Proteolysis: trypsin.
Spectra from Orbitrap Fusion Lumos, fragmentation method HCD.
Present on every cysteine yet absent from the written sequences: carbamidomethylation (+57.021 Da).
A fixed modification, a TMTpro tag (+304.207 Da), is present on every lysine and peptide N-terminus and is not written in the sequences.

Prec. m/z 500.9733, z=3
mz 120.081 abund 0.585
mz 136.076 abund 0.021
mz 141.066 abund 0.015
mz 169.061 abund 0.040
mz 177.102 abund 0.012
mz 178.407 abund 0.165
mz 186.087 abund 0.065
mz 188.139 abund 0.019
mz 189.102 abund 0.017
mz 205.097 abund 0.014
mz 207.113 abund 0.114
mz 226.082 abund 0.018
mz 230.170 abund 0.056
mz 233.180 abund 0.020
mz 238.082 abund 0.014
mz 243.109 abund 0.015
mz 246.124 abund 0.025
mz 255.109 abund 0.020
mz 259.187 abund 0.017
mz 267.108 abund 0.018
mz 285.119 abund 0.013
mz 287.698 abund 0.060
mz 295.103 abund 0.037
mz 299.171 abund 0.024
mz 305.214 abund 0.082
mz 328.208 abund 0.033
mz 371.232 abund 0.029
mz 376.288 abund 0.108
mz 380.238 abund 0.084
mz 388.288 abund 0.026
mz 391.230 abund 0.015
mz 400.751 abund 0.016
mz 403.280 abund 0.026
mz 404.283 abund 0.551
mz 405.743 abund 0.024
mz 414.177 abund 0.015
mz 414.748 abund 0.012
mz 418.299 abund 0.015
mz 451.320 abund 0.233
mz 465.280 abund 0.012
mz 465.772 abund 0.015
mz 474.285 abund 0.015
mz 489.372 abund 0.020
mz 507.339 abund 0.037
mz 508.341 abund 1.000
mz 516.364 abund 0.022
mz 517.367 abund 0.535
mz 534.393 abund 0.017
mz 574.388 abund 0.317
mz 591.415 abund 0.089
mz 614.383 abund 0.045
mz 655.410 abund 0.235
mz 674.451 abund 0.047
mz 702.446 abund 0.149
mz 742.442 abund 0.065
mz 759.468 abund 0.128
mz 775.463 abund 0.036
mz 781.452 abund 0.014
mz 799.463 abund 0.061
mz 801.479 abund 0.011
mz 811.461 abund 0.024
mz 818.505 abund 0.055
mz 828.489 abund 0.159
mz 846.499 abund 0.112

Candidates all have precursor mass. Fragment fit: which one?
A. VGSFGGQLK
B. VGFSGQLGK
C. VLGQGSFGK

VLGQGSFGK, option C. Compare the matched b and y ions: 2 for A, 3 for B and 12 for C.

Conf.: 0.99
Assignments: 120.081 Imm-F, 177.102 internal FG-CO, 186.087 internal GQ, 205.097 internal FG, 243.109 internal GQG, 299.171 internal LGQ, 305.214 whole tag, 328.208 y3++, 376.288 a1, 391.230 y5-H2O++, 404.283 b1, 451.320 y1, 489.372 a2, 508.341 y2, 517.367 b2, 574.388 b3, 655.410 y3, 674.451 a4, 702.446 b4, 742.442 y4, 759.468 b5, 781.452 y5-H2O, 799.463 y5, 818.505 a6, 828.489 b6-H2O, 846.499 b6